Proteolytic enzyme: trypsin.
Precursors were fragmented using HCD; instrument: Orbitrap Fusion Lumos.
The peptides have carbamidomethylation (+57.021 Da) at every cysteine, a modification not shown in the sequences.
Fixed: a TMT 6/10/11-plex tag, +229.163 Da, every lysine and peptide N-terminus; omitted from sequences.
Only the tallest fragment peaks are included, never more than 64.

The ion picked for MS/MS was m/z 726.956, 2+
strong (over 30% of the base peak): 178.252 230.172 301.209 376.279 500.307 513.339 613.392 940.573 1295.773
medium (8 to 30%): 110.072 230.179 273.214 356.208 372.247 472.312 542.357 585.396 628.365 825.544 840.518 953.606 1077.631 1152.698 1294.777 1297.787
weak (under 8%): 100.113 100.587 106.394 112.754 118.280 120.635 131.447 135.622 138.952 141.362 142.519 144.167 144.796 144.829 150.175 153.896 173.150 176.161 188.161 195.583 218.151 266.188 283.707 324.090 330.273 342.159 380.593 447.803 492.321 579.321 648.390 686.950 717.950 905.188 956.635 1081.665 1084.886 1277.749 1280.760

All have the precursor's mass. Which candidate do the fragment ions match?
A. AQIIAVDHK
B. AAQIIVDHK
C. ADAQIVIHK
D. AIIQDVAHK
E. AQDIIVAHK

B, i.e. AAQIIVDHK.

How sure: high
Assignments: [(110.07, "immonium H"), (230.17, "tag ion"), (273.21, "a_1"), (301.21, "b_1"), (372.25, "b_2"), (376.28, "y_1"), (472.31, "a_3"), (500.31, "b_3"), (513.34, "y_2"), (585.40, "a_4"), (613.39, "b_4"), (628.37, "y_3"), (717.95, "p-H2O²⁺"), (825.54, "b_6"), (840.52, "y_5"), (940.57, "b_7"), (953.61, "y_6"), (1077.63, "b_8"), (1081.67, "y_7"), (1152.70, "y_8")]